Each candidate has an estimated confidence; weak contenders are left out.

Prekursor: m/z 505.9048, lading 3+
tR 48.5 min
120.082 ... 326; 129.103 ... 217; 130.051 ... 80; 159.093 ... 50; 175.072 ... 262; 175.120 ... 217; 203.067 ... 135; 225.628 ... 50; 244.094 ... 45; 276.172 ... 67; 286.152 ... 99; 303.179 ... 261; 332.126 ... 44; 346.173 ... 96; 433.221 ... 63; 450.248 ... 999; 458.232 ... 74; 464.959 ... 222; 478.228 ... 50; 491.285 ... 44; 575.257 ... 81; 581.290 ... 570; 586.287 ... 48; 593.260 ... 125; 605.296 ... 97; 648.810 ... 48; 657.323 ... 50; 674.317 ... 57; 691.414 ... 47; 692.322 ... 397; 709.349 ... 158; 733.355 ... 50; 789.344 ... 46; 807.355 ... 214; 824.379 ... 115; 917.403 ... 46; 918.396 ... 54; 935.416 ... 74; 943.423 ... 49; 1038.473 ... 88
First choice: N[+0.9840]SFKDVDQMFQR, 99%
Monoisotopic mass: 1514.6824 Da | Precursor mass error: +6.7 ppm | Precursor neutral mass: 1514.693 Da | Order taken from the database: N1-S2, F3-K4
What each peak is: 175.120 [y1], 303.179 [y2], 450.248 [y3], 225.628 [y3 2+], 581.290 [y4], 709.349 [y5], 824.379 [y6], 1038.473 [y8], 657.323 [y10 2+], 203.067 [b2], 478.228 [b4], 593.260 [b5], 692.322 [b6], 807.355 [b7], 935.416 [b8], 286.152 [y2-NH3], 433.221 [y3-NH3], 648.810 [y10-NH3 2+], 332.126 [b3-H2O], 674.317 [b6-H2O], 789.344 [b7-H2O], 917.403 [b8-H2O], 918.396 [b8-NH3], 175.072 [a2], 244.094 [int(DQ)], 276.172 [int(FK)], 120.082 [immonium F]

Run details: Species sampled: Homo sapiens. The digest was prepared with trypsin. Fragmentation | HCD.